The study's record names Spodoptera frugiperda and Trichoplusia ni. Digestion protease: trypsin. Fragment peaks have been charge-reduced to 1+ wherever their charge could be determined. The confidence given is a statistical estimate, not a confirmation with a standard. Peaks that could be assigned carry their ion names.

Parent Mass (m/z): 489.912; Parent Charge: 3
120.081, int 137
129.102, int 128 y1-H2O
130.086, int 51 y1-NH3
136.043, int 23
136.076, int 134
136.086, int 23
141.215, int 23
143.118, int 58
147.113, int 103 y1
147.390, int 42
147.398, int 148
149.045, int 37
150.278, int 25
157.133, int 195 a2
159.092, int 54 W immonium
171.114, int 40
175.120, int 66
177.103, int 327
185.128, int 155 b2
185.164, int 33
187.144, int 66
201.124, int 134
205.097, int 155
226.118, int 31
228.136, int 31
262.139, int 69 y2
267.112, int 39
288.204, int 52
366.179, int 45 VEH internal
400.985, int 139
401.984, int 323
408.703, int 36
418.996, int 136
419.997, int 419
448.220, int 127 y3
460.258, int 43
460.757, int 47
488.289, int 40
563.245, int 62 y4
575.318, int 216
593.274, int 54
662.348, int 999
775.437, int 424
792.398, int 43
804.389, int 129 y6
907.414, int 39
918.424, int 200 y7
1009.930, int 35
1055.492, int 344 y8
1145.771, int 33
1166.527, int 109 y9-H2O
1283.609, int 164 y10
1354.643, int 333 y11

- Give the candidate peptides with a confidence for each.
  LAVEHNLQDWDK (confidence 0.98)

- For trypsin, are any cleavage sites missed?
  No.

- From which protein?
  snRNA-activating protein complex subunit 4 (LOC113495299, A0A7E5VN82, Trichoplusia ni), residues 293 to 304.

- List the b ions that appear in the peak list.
  b2.

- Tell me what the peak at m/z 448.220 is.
  The ion y3 accounts for m/z 448.220: the last 3 residues (WDK), charge 1+.